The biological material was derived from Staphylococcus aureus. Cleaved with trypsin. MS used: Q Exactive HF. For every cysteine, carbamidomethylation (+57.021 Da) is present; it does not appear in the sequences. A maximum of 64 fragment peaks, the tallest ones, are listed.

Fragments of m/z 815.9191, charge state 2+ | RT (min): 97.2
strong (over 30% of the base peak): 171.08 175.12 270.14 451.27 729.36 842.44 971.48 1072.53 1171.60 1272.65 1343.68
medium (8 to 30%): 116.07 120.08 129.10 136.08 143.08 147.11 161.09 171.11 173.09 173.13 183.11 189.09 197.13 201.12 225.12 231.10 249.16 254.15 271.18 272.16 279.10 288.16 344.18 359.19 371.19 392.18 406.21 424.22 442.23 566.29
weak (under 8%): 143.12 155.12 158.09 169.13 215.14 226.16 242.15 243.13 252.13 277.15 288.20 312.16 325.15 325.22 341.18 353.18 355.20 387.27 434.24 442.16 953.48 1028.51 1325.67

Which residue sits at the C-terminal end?
R, arginine.

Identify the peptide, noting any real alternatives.
STVATVTEIYDYIR
ID confidence: high
Alternative assignments: none

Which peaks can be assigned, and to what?
136.08 -> imm. Y; 143.12 -> int. VA-CO; 158.09 -> y1-NH3; 161.09 -> a2; 171.08 -> b2-H2O; 171.11 -> int. VA; 173.09 -> int. AT; 173.13 -> int. TV-CO; 175.12 -> y1; 183.11 -> int. TV-H2O; 189.09 -> b2; 201.12 -> int. TV; 215.14 -> int. EI-CO; 225.12 -> int. EI-H2O; 231.10 -> int. TE; 243.13 -> int. EI; 249.16 -> int. IY-CO; 254.15 -> int. TVA-H2O; 270.14 -> b3-H2O; 271.18 -> y2-NH3; 272.16 -> int. TVA; 277.15 -> int. IY; 279.10 -> int. YD; 288.16 -> b3; 288.20 -> y2; 341.18 -> b4-H2O; 344.18 -> int. TEI; 359.19 -> b4; 392.18 -> int. IYD; 434.24 -> y3-NH3; 442.16 -> int. YDY; 442.23 -> b5-H2O; 451.27 -> y3; 566.29 -> y4; 729.36 -> y5; 842.44 -> y6; 953.48 -> y7-H2O; 971.48 -> y7; 1072.53 -> y8; 1171.60 -> y9; 1272.65 -> y10; 1325.67 -> y11-H2O; 1343.68 -> y11

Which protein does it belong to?
UvrABC system protein A (uvrA, P63382), residues 98 to 111.